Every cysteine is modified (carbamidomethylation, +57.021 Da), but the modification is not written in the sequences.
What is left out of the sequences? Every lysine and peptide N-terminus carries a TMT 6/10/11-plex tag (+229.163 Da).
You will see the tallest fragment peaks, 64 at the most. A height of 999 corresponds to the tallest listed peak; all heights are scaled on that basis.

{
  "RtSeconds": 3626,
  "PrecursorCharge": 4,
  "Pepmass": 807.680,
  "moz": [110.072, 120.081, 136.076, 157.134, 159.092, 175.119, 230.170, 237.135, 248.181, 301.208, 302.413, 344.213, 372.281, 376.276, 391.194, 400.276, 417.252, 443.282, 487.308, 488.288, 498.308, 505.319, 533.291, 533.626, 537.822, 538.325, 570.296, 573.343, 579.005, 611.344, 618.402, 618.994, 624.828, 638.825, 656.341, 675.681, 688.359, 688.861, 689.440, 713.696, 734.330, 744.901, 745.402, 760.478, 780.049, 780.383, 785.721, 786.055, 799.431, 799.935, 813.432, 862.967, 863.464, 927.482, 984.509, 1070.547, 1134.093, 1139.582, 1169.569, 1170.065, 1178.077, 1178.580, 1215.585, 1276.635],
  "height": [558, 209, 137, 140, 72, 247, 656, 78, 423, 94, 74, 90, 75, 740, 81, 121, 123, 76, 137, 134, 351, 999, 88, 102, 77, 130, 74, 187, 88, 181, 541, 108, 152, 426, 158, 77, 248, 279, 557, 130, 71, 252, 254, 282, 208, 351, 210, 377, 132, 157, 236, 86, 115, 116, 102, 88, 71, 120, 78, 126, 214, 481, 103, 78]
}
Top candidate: RFEAYGWHVLHVENGNTDLAAIEK
ID confidence: firm, 99%
Modified residues: only the fixed ones | Theoretical neutral mass: 3226.6929 Da | Explained intensity: 68% | Bond coverage: 16 of 23 | Protein: Transketolase (Synpcc7942_0538, Q31QU9) | Species: Synechococcus elongatus | Precursor neutral mass: 3226.691 Da | Residues the ladder does not order: R1-W7, T17-D18
Ions assigned:
110.072,Imm-H
120.081,Imm-F
136.076,Imm-Y
159.092,Imm-W
230.170,whole tag
237.135,int(HV)
376.276,y1+
487.308,y2-H2O+
488.288,y2-NH3+
505.319,y2+
570.296,b7++
618.402,y3+
638.825,b8++
675.681,b15+++
688.359,b9++
688.861,b9++ iso1
689.440,y4+
713.696,b16+++
744.901,b10++
745.402,b10++ iso1
760.478,y5+
785.721,b18+++
786.055,b18+++ iso1
813.432,b11++
862.967,b12++
863.464,b12++ iso1
927.482,b13++
984.509,b14++
1139.582,b7+
1169.569,b18-NH3++
1170.065,b18-NH3++ iso1
1178.077,b18++
1178.580,b18++ iso1
1276.635,b8+

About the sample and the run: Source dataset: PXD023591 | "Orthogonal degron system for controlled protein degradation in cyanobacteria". Species of origin: Synechococcus elongatus PCC 7942 = FACHB-805. Sample conditions: strain: PCC 7942; method: TMT labelling, nanoLC-MS/MS Q Exactive HF-X, HCD DDA; mixed conditions: uninduced, 2 h induced, 4 h induced degron system (3 replicates each). Cleaved with trypsin.